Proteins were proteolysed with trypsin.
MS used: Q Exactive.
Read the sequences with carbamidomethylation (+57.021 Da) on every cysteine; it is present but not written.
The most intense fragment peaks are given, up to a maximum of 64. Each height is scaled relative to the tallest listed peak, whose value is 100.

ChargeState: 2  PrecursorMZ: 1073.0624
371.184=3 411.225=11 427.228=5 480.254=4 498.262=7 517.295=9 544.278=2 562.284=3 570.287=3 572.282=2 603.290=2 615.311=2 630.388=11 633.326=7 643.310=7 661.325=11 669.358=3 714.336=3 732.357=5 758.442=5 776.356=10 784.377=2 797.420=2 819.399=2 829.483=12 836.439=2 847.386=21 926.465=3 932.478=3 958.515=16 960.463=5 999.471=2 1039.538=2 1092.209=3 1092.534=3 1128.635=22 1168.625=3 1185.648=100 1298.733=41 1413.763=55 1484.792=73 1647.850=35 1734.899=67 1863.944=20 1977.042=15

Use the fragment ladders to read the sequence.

Precursor m/z 1073.0624, charge 2+, neutral mass 2144.110 Da.

y ladder from the C-terminus, baseline water + proton = 19.018:
y ion 517.295: +498.277 = a stretch of undetermined residues
y ion 630.388: +113.093 = L/I
y ion 758.442: +128.054 = Q
y ion 829.483: +71.041 = A
y ion 958.515: +129.032 = E
y ion 1128.635: +170.120 = maybe A + V, or G + L/I; order not shown
y ion 1185.648: +57.013 = G
y ion 1298.733: +113.085 = L/I
y ion 1413.763: +115.030 = D
y ion 1484.792: +71.029 = A
y ion 1647.850: +163.058 = Y
y ion 1734.899: +87.049 = S
y ion 1863.944: +129.045 = E
y ion 1977.042: +113.098 = L/I
Intact peptide (MH+) less the final y ion: 168.08 = maybe A + P; order not shown

From a start of one proton (1.007), the b ions read from the N-terminal end:
b ion 411.225: +410.218 = a stretch of undetermined residues
b ion 498.262: +87.037 = S
b ion 661.325: +163.063 = Y
b ion 732.357: +71.032 = A
b ion 847.386: +115.029 = D
b ion 960.463: +113.077 = L/I

Reading, N- to C-terminus: [168.08 Da]LESYADLG[170.120 Da]EAQL[498.277 Da] (unresolved stretches are given as masses). Leu and Ile weigh the same, so both are written L.

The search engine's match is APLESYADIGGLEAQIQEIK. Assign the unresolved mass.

168.08 Da is AP, whose residues add up to 168.090.
170.120 Da is GL, whose residues add up to 170.106.
498.277 Da is QEIK, whose residues add up to 498.280.
Whole peptide: calculated 2144.100 Da, measured 2144.110.

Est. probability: 0.99
Peaks accounted for:
* 517.30 = y4
* 630.39 = y5
* 758.44 = y6
* 829.48 = y7
* 958.52 = y8
* 1128.64 = y10
* 1185.65 = y11
* 1298.73 = y12
* 1413.76 = y13
* 1484.79 = y14
* 1647.85 = y15
* 1734.90 = y16
* 1863.94 = y17
* 932.48 = y17++
* 1977.04 = y18
* 411.23 = b4
* 498.26 = b5
* 661.33 = b6
* 732.36 = b7
* 847.39 = b8
* 960.46 = b9
* 1168.63 = y11-NH3
* 480.25 = b5-H2O
* 643.31 = b6-H2O
* 714.34 = b7-H2O
* 999.47 = b10-H2O
* 633.33 = a6